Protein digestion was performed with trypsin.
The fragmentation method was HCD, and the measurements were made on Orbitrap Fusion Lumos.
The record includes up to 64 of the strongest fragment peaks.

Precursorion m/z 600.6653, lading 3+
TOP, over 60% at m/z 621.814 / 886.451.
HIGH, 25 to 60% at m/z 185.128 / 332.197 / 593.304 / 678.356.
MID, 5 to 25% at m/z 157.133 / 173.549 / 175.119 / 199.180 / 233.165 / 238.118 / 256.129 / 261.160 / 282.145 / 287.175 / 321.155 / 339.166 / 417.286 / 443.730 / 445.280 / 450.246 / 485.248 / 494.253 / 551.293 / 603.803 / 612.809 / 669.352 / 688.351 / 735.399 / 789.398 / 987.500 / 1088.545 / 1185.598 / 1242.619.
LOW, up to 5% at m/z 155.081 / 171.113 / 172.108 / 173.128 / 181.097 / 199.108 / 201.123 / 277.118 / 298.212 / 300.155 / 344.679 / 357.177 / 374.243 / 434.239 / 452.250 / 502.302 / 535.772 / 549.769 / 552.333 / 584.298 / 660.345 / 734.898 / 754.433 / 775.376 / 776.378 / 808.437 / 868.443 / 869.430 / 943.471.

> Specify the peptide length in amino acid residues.
Peptide length = 17 residues.

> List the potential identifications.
{"ALFIIGPTTPTHTGAFR": "99%"}

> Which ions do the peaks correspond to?
int(GP) (155.08), a2 (157.13), int(IG) (171.11), y1 (175.12), int(PT-H2O) (181.10), b2 (185.13), int(PT) (199.11), int(LF-CO) (233.17), int(GPT-H2O) (238.12), int(GPT) (256.13), int(LF) (261.16), int(PTT-H2O) (282.15), int(PTT) (300.16), b3 (332.20), y6++ (344.68), int(GPTT) (357.18), int(LFI) (374.24), a4 (417.29), y8++ (443.73), b4 (445.28), y4 (450.25), y9-H2O++ (485.25), y9++ (494.25), y10-H2O++ (535.77), y5 (551.29), y11-H2O++ (584.30), y11++ (593.30), y12-H2O++ (612.81), y12++ (621.81), y13-H2O++ (669.35), y13++ (678.36), y6 (688.35), y14++ (734.90), y14++ isotope (735.40), y7 (789.40), y15++ (808.44), y8-H2O (868.44), y8-NH3 (869.43), y8 (886.45), y9 (987.50), y10 (1088.55), y11 (1185.60), y12 (1242.62)

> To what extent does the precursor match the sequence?
+0.6 ppm, based on a calculated m/z of 600.6649.

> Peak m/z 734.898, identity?
The identity of the m/z 734.898 peak is y14++: the last 14 residues (IIGPTTPTHTGAFR), charge 2+.

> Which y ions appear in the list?
y1, y4, y5, y6, y7, y8, y9, y10, y11, y12, y13, y14 and y15.